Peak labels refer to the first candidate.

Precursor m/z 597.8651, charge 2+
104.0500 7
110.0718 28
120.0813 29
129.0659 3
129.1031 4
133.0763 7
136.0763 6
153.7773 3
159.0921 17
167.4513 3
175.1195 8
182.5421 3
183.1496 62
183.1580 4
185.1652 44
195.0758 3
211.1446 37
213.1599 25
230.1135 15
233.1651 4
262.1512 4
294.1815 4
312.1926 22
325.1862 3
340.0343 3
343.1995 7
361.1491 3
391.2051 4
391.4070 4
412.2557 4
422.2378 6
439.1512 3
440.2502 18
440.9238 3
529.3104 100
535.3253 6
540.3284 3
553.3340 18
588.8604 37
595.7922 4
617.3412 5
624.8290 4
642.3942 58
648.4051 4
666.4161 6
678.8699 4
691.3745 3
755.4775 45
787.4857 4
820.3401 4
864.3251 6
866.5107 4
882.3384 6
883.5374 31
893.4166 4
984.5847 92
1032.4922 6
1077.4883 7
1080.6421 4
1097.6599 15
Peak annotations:
mz,ion
529.3104,y5
984.5847,y9
183.1496,a2
642.3942,y6
755.4775,y7
211.1446,b2
588.8604,precursor-H2O 2+
883.5374,y8
312.1926,b3
440.2502,b4
553.3340,b5
1097.6599,y10
230.1135,int. TQ
175.1195,y1
343.1995,int. LTQ
666.4161,b6
535.3253,b5-H2O
422.2378,b4-H2O
262.1512,y2
866.5107,y8-NH3
412.2557,a4
648.4051,b6-H2O
1080.6421,y10-NH3
294.1815,b3-H2O
540.3284,y10-H2O 2+
325.1862,int. LTQ-H2O
Candidate sequences:
1. PLTQLLPGISR, probability 99%
Modified residues: none
Formula: C54H95N15O15
Precursor mass error: +2.0 ppm
Protein match: Mitogen-activated protein kinase 6 (MAPK6, Q16659)
Protein positions: 277-287
Stretches of unproven order: P7-I9

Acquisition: The biological material was derived from Homo sapiens. Sample conditions: strain: U2OS; material: cells; method: Q Exactive HF; fraction: F6. Proteins were digested with trypsin. Fragmented using HCD.